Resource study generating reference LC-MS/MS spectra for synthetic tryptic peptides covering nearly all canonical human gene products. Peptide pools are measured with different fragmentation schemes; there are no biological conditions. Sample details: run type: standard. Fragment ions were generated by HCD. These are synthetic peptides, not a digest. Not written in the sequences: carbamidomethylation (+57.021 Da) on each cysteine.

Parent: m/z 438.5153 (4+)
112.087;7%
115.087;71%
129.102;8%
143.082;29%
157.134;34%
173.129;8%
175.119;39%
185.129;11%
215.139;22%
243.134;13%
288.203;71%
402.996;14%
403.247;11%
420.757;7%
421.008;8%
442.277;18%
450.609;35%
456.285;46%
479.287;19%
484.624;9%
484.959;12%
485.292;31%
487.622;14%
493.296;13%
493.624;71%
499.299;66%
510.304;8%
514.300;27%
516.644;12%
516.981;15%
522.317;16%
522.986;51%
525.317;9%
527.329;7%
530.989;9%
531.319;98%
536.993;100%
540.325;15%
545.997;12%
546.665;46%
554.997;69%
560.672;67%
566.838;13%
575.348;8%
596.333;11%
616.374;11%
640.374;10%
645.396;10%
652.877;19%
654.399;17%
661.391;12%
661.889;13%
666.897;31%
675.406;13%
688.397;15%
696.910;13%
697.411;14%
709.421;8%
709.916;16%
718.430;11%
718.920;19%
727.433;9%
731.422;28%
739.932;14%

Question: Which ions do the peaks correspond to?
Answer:
536.993 → y13^3
288.203 → y2
115.087 → a2
560.672 → y14^3
499.299 → y12^3
456.285 → y11^3
175.119 → y1
143.082 → b2
514.300 → y4
739.932 → y12-17^2
402.996 → y13^4
675.406 → y11-17^2
403.247 → y13^4 isotope
421.008 → y14^4 isotope
575.348 → y9-17^2
420.757 → y14^4
527.329 → y8^2
112.087 → immonium R-17

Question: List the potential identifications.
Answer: AALETVIRRARPELR
Confidence: 0.99
Not ruled out: none in contention